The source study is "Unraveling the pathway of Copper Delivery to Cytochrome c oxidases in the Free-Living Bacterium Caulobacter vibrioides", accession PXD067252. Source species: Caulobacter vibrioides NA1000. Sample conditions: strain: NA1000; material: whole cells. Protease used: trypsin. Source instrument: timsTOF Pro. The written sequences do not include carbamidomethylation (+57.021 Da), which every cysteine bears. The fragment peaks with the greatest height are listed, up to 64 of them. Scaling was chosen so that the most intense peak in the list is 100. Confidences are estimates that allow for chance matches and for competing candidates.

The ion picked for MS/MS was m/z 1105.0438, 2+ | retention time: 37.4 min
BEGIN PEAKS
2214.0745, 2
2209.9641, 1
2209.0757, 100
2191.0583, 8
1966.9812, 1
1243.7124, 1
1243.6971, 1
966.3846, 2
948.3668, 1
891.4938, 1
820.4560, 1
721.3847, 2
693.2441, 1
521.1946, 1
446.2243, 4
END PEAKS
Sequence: NGAYDGDATTPALAAVFKPSDK
Estimated probability: 0.90
PTMs: none
Chemical formula: C97H149N25O34
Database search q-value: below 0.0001
Protein: TonB-dependent receptor (CCNA_03023, A0A0H3CAJ6)
Location: 468-489
Order not fixed by the main ion series: N1-A3, Y4-D5, G6-D7, A8-T10, P11-A14, F17-K18, P19-K22
Peak assignments: 446.22 y4; 721.38 y6; 820.46 y7; 891.49 y8; 1243.70 y12; 1966.98 y19; 521.19 b5; 693.24 b7; 966.38 b10; 948.37 b10-H2O; 2209.08 p